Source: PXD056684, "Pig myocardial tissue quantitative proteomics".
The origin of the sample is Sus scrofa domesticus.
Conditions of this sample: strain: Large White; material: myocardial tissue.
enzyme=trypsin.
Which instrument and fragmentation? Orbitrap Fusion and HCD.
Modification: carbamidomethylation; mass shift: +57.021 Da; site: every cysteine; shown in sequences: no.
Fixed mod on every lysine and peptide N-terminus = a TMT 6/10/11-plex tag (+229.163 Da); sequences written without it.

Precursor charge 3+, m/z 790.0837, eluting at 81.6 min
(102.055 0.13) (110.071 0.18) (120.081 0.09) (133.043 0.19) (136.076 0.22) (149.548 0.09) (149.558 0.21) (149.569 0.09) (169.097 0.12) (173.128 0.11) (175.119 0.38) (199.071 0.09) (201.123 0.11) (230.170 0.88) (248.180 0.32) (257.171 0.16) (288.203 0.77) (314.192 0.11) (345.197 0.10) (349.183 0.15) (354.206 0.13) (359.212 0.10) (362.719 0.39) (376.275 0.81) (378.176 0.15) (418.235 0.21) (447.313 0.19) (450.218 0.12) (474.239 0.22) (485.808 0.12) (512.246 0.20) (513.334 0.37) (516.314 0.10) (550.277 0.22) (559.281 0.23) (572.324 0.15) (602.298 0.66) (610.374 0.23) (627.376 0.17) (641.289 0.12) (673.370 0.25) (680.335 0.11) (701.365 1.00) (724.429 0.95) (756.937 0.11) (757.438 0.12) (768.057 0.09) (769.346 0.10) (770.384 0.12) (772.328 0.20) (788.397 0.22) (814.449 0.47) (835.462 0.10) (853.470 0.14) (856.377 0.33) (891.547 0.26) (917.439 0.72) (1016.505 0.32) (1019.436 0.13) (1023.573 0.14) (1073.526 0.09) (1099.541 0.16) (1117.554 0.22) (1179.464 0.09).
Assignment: VGGEESEVTVEGLEPNHK, 0.99
Mods: only the fixed ones | Chemical formula: C96[13C]8H168N24[15N]2O36 | Error: -1.3 ppm | Protein: Tenascin XB (TNXB, A0A8D1X522) | Position in protein: 2664-2681 | Taxon: Sus scrofa | Neutral mass: 2367.229 Da | Order not fixed by the main ion series: V1-E4, V10-E11, G12-L13
Peak annotations: 102.055 imm(E), 110.071 imm(H), 173.128 internal-VT-CO, 201.123 internal-VT, 230.170 cleaved tag, 257.171 y2++, 314.192 y3++, 354.206 y4-NH3++, 362.719 y4++, 376.275 y1, 418.235 y5-H2O++, 513.334 y2, 572.324 b4, 627.376 y3, 673.370 a5, 701.365 b5, 724.429 y4, 770.384 b6-H2O, 788.397 b6, 835.462 y5-H2O, 853.470 y5, 917.439 b7, 1016.505 b8, 1023.573 y7, 1099.541 b9-H2O, 1117.554 b9
Apparently also in the isolation window: EDQVLCTDCYSQEYSSR (3+), giving 175.119 y1, 349.183 y3, 474.239 b2, 512.246 y4, 602.298 b3, 641.289 y5, 769.346 y6, 814.449 b5, 856.377 y7, 1019.436 y8, 1179.464 y9